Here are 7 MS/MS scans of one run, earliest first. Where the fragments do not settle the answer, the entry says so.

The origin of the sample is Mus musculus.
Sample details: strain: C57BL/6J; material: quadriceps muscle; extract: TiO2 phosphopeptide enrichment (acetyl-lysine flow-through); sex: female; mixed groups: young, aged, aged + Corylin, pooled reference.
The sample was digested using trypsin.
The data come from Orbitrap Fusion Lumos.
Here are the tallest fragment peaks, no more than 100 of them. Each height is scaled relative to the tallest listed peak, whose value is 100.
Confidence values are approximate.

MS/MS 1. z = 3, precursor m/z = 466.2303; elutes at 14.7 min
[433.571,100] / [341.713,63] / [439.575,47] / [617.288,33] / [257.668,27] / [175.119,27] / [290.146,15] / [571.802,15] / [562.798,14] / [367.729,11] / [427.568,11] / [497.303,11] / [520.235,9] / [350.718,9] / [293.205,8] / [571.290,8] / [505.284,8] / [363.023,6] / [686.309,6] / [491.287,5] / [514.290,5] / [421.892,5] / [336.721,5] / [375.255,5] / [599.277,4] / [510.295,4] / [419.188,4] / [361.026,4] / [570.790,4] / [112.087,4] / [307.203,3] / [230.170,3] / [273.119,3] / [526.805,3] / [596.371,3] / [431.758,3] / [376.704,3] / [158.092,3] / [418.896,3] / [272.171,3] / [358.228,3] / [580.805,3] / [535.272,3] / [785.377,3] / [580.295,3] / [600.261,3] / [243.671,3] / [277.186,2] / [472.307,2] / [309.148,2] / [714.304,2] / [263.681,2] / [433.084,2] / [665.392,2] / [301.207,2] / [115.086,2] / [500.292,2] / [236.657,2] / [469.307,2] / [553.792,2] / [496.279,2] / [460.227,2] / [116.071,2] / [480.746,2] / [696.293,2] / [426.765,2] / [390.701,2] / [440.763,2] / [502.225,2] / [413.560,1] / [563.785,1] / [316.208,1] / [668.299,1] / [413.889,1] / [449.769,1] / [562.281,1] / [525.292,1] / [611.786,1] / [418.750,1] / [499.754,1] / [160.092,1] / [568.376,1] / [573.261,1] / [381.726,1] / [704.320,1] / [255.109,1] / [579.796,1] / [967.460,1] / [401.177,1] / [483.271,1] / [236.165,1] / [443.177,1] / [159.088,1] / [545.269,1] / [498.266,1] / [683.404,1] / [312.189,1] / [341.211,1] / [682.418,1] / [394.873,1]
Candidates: {"(+229.16)-AGRVS(+79.97)PTEDR": "very strong"}
Elemental formula: C51[13C]4H95N17[15N]O22P; Precursor mass error: -1.4 ppm; Bond coverage: 9 of 9; Order not fixed by the main ion series: none
Labelled peaks: [(112.087, "imm R-NH3"), (158.092, "y1-NH3"), (175.119, "y1"), (230.170, "cleaved tag"), (257.668, "b3++"), (273.119, "y2-NH3"), (290.146, "y2"), (301.207, "b1"), (307.203, "b4++"), (309.148, "y5++"), (341.713, "b5-H3PO4++"), (358.228, "b2"), (390.701, "b5++"), (401.177, "y3-H2O"), (419.188, "y3"), (433.571, "precursor-H3PO4+++"), (440.763, "b7-H3PO4++"), (443.177, "internal PTED"), (460.227, "precursor-H2O+++"), (480.746, "b7-H2O++"), (497.303, "b3-NH3"), (499.754, "y9-H3PO4++"), (502.225, "y4-H2O"), (505.284, "b8-H3PO4++"), (520.235, "y4"), (545.269, "b8-H2O++"), (562.798, "b9-H3PO4++"), (596.371, "b4-NH3"), (599.277, "y5-H2O"), (600.261, "y5-NH3"), (611.786, "b9++"), (617.288, "y5"), (682.418, "b5-H3PO4"), (686.309, "y6-H3PO4"), (785.377, "y7-H3PO4")]

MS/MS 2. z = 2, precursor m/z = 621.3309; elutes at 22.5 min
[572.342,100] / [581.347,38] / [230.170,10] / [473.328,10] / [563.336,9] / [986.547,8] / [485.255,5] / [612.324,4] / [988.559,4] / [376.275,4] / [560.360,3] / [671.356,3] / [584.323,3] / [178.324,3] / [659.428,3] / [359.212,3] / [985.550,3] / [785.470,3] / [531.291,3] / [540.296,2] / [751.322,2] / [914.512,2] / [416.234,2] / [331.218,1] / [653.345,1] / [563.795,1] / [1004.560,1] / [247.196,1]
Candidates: {"(+229.16)-EGS(+79.97)VSPK(+229.16)": "very strong"}
Elemental formula: C45[13C]8H91N10[15N]2O19P; Precursor mass error: +0.2 ppm; Bond coverage: 6 of 6; Order not fixed by the main ion series: none
Labelled peaks: [(230.170, "cleaved tag"), (331.218, "a1"), (359.212, "b1"), (376.275, "y1"), (416.234, "b2"), (473.328, "y2"), (485.255, "b3-H3PO4"), (560.360, "y3"), (572.342, "precursor-H3PO4++"), (584.323, "b4-H3PO4"), (612.324, "precursor-H2O++"), (659.428, "y4"), (671.356, "b5-H3PO4"), (751.322, "b5-H2O"), (785.470, "y6-H3PO4")]

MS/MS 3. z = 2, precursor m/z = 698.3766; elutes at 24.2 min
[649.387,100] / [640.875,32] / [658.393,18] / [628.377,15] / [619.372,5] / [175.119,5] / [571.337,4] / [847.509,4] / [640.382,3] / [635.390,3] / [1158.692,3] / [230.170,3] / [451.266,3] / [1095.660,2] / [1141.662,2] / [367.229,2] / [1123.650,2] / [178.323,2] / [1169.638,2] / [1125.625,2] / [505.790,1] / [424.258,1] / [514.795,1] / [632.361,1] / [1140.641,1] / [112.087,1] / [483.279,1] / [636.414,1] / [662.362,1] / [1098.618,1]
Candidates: {"(+229.16)-HLRQT(+79.97)YIR": "very strong"}
Elemental formula: C56[13C]4H100N18[15N]O17P; Precursor mass error: -0.0 ppm; Bond coverage: 4 of 7; Order not fixed by the main ion series: L2-R3, Q4-T5, Y6-I7
Labelled peaks: [(112.087, "imm R-NH3"), (175.119, "y1"), (230.170, "cleaved tag"), (367.229, "b1"), (424.258, "b5-H3PO4++"), (451.266, "y3"), (505.790, "b6-H3PO4++"), (636.414, "b3"), (649.387, "precursor-H3PO4++"), (662.362, "y5-H3PO4"), (847.509, "b5-H3PO4"), (1123.650, "b7-H3PO4")]

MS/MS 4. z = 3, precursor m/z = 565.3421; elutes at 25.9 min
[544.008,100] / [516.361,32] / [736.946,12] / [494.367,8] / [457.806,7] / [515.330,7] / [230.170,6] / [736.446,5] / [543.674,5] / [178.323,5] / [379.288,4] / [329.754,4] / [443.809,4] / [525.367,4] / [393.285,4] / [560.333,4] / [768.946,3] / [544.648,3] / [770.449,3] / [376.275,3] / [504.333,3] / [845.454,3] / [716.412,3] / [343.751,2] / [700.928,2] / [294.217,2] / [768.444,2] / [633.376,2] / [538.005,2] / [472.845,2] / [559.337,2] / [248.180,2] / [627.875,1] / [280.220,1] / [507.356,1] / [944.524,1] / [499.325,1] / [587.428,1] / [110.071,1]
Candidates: {"(+229.16)-K(+229.16)VVEM(+15.99)EQK(+229.16)": "strong"}
Elemental formula: C66[13C]12H135N14[15N]3O21S; Precursor mass error: -0.5 ppm; Bond coverage: 7 of 7; Order not fixed by the main ion series: none
Labelled peaks: [(230.170, "cleaved tag"), (294.217, "b1++"), (343.751, "b2++"), (376.275, "y1"), (393.285, "b3++"), (457.806, "b4++"), (504.333, "y2"), (544.008, "precursor-CH4SO+++"), (559.337, "precursor-H2O+++"), (587.428, "b1"), (633.376, "y3"), (716.412, "y4-CH4SO"), (845.454, "y5-CH4SO"), (944.524, "y6-CH4SO")]

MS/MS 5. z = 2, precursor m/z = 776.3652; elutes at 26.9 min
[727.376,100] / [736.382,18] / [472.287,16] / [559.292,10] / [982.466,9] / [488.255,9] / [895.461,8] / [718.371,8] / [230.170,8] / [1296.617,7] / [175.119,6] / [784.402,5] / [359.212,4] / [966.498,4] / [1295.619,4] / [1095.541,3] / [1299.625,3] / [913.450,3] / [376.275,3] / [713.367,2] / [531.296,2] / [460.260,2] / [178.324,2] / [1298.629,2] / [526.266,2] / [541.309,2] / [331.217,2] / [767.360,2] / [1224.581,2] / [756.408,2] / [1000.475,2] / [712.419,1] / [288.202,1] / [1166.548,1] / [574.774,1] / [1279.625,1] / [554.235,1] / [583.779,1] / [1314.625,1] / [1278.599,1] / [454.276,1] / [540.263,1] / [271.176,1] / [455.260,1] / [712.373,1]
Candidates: {"(+229.16)-EEAPGAES(+79.97)PSLR": "very strong"}
Elemental formula: C59[13C]4H104N16[15N]O26P; Precursor mass error: -1.4 ppm; Bond coverage: 9 of 11; Order not fixed by the main ion series: P4-G5, P9-S10
Labelled peaks: [(175.119, "y1"), (230.170, "cleaved tag"), (271.176, "y2-NH3"), (288.202, "y2"), (331.217, "a1"), (359.212, "b1"), (454.276, "y4-H2O"), (455.260, "y4-NH3"), (460.260, "a2"), (472.287, "y4"), (488.255, "b2"), (531.296, "a3"), (541.309, "y5-H3PO4"), (559.292, "b3"), (713.367, "b5"), (727.376, "precursor-H3PO4++"), (756.408, "a6"), (767.360, "precursor-H2O++"), (784.402, "b6"), (895.461, "y9-H3PO4"), (913.450, "b7"), (966.498, "y10-H3PO4"), (982.466, "b8-H3PO4"), (1095.541, "y11-H3PO4"), (1166.548, "b10-H3PO4"), (1279.625, "b11-H3PO4")]

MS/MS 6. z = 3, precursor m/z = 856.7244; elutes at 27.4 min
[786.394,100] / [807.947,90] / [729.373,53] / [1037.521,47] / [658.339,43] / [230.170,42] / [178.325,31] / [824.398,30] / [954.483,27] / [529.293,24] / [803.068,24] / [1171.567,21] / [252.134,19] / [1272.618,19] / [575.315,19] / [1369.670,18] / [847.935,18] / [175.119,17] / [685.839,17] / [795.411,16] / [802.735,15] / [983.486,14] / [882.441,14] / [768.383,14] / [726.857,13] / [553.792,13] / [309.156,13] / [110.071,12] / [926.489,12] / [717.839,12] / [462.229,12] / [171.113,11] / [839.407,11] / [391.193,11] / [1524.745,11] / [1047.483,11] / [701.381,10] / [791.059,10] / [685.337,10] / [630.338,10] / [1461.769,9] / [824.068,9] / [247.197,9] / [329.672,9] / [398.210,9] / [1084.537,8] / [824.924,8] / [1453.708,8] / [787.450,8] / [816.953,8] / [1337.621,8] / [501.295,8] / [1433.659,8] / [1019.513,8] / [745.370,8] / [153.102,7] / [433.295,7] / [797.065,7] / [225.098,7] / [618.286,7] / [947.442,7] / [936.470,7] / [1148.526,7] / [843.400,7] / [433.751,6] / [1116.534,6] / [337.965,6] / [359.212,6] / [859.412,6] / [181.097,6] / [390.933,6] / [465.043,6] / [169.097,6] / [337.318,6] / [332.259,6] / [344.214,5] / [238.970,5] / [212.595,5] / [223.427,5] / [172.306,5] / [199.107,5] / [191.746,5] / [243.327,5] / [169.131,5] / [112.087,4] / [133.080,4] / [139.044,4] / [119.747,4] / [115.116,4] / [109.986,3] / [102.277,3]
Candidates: {"(+229.16)-NGQEAGPAT(+79.97)PTSTTSHM(+15.99)LASER": "strong"}
Elemental formula: C98[13C]4H168N30[15N]O42PS; Precursor mass error: -0.5 ppm; Bond coverage: 15 of 21; Order not fixed by the main ion series: G2-Q3, P7-A8, P10-T11, T14-S15, H16-M17, S20-E21
Labelled peaks: [(110.071, "imm H"), (112.087, "imm R-NH3"), (175.119, "y1"), (230.170, "cleaved tag"), (344.214, "b1"), (391.193, "y3"), (462.229, "y4"), (501.295, "a3"), (529.293, "b3"), (575.315, "y5"), (618.286, "y11++"), (630.338, "a4"), (658.339, "b4"), (701.381, "a5"), (729.373, "b5"), (768.383, "b6-H2O"), (786.394, "b6"), (795.411, "y7-CH4SO"), (824.068, "precursor-H3PO4+++"), (859.412, "y7"), (882.441, "y8-CH4SO"), (926.489, "a8"), (936.470, "b8-H2O"), (954.483, "b8"), (983.486, "y9-CH4SO"), (1037.521, "b9-H3PO4"), (1047.483, "y9"), (1084.537, "y10-CH4SO"), (1148.526, "y10"), (1171.567, "y11-CH4SO"), (1272.618, "y12-CH4SO"), (1369.670, "y13-CH4SO"), (1433.659, "y13"), (1524.745, "b14-H3PO4")]

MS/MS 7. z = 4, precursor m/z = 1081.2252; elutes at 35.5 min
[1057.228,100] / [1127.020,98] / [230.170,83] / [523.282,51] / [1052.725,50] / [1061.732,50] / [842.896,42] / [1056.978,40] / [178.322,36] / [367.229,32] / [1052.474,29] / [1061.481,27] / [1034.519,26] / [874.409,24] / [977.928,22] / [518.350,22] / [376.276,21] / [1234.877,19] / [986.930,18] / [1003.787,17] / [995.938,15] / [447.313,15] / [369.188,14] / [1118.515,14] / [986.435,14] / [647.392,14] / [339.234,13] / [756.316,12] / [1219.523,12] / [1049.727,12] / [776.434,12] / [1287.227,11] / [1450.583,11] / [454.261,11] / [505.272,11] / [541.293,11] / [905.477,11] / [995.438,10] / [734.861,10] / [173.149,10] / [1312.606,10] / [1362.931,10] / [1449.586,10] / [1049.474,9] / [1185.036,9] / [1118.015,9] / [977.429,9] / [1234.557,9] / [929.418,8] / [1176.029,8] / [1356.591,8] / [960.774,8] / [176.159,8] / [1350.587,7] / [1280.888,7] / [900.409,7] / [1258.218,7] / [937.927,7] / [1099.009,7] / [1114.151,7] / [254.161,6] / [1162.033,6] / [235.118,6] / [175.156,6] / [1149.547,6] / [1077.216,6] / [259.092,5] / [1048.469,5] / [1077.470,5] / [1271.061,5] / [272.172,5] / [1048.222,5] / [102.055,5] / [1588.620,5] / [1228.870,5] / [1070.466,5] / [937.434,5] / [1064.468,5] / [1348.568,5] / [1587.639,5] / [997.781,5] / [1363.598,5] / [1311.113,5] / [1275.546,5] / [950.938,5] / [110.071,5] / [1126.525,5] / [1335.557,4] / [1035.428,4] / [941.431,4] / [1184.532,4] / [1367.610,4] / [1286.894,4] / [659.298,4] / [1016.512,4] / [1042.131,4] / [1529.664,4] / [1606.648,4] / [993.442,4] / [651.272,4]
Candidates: {"(+229.16)-HSSPHQS(+79.97)EDEEEPRDGPLGEDSERYDEEEEAAK(+229.16)": "weak", "(+229.16)-HSS(+79.97)PHQSEDEEEPRDGPLGEDSERYDEEEEAAK(+229.16)": "weak"}
Labelled peaks (top candidate): [(102.055, "imm E"), (110.071, "imm H"), (230.170, "cleaved tag"), (339.234, "a1"), (367.229, "b1"), (369.188, "internal PRD"), (376.276, "y1"), (447.313, "y2"), (454.261, "b2"), (518.350, "y3"), (523.282, "b3-H2O"), (541.293, "b3"), (647.392, "y4"), (734.861, "y10++"), (776.434, "y5"), (842.896, "y12++"), (874.409, "y21+++"), (900.409, "y13++"), (905.477, "y6"), (986.435, "b15-H3PO4++"), (986.930, "b15-H3PO4++ M+1"), (993.442, "y15++"), (1016.512, "y7-H2O"), (1034.519, "y7"), (1035.428, "b15++"), (1070.466, "b7"), (1118.015, "y18-H2O++"), (1118.515, "y18-NH3++"), (1127.020, "y18++"), (1149.547, "y8"), (1176.029, "y19-NH3++"), (1184.532, "y19++"), (1185.036, "y19++ M+1"), (1311.113, "y21++"), (1312.606, "y9")]